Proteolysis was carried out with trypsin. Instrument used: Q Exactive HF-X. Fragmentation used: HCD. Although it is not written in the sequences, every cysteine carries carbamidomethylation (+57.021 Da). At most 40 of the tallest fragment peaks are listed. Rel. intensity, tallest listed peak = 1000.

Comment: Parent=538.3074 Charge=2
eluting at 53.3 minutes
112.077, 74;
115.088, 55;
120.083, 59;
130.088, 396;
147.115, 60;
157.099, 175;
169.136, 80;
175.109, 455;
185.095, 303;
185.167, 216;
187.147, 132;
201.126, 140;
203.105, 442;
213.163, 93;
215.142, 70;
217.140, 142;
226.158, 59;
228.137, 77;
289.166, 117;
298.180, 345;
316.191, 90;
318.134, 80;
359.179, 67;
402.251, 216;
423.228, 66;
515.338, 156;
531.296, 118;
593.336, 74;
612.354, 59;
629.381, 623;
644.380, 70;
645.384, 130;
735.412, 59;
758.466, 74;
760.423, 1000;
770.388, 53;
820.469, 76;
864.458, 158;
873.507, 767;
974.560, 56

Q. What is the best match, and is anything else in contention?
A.
#1 TTIMNLLNR, probability 99%

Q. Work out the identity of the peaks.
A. a2 = 175.11, b2-H2O = 185.10, internal TI-CO = 187.15, b2 = 203.11, internal TI = 215.14, internal NL = 228.14, y2 = 289.17, b3-H2O = 298.18, b3 = 316.19, internal IMN = 359.18, y3 = 402.25, y4 = 515.34, y5-NH3 = 612.35, y5 = 629.38, y6 = 760.42, y7 = 873.51, y8 = 974.56